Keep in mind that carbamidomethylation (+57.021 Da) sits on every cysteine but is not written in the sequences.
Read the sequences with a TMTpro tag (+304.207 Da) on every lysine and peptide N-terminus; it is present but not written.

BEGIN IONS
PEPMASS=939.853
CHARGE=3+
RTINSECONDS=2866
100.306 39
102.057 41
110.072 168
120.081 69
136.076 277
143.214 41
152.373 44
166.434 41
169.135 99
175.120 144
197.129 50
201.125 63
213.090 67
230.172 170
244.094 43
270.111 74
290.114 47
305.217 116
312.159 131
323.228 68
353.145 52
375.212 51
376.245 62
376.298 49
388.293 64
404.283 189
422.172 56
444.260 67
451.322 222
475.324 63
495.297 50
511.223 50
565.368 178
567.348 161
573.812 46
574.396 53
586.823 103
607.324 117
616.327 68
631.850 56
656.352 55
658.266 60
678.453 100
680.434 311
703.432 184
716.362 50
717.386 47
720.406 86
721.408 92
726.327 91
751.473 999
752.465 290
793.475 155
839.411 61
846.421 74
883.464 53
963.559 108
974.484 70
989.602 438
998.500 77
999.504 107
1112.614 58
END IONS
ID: VYLAPDGTSAEYGSIPVDINK (90%)
Formula: C115[13C]14H203N25[15N]4O40
Bonds covered: 10 of 20
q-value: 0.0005
Ions assigned:
| m/z | ion |
|---|---|
| 102.06 | imm. E |
| 136.08 | imm. Y |
| 169.14 | int(PV-CO) |
| 197.13 | int(PV) |
| 201.13 | int(SI) |
| 213.09 | int(PD) |
| 270.11 | int(PDG) |
| 305.22 | tag ion |
| 312.16 | int(PVD) |
| 404.28 | b1 |
| 451.32 | y1 |
| 495.30 | y6(2+) |
| 565.37 | y2 |
| 567.35 | b2 |
| 678.45 | y3 |
| 680.43 | b3 |
| 751.47 | b4 |
| 793.48 | y4 |
| 963.56 | b6 |
| 989.60 | y6 |
Apparently also in the isolation window: MGNLYDIDEDQMLQETGNPATR/3 at m/z 939.11, with y1 175.12, y4 444.26, b3 607.32, b4 720.41, b6 998.50

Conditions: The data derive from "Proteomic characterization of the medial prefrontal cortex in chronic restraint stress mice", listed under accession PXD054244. The sample material stems from Mus musculus. The sample: material: medial prefrontal cortex. Proteins were proteolysed with trypsin. The spectra were recorded on Orbitrap Fusion Lumos.